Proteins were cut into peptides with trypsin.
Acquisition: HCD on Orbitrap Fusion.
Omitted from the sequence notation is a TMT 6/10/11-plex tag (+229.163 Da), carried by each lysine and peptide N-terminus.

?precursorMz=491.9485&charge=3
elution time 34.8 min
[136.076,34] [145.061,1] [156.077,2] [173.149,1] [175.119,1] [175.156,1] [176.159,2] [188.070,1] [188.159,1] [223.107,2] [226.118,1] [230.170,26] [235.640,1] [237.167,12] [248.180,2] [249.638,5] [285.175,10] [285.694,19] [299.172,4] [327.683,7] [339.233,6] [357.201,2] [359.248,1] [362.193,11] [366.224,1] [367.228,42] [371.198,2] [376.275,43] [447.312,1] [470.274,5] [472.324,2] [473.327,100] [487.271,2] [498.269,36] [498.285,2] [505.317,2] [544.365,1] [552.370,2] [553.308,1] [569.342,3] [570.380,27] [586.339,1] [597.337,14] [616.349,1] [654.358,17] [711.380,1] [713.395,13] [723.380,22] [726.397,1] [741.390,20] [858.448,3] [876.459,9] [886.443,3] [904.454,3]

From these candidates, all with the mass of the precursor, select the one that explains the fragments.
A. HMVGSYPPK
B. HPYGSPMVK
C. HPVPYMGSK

Answer: A

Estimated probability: 0.99
What each peak is:
473.327	y(2)+
376.275	y(1)+
367.228	b(1)+
498.269	b(2)+
136.076	imm. Y
570.380	y(3)+
230.170	whole tag
723.380	b(5)-H2O+
741.390	b(5)+
285.694	y(3)++
654.358	b(4)+
597.337	b(3)+
713.395	a(5)+
237.167	y(2)++
362.193	b(5)-H2O++
876.459	a(6)+
327.683	b(4)++
339.233	a(1)+
249.638	b(2)++
470.274	a(2)+
299.172	b(3)++
569.342	a(3)+
904.454	b(6)+
886.443	b(6)-H2O+
371.198	b(5)++
552.370	y(3)-H2O+
359.248	y(1)-NH3+
145.061	int. GS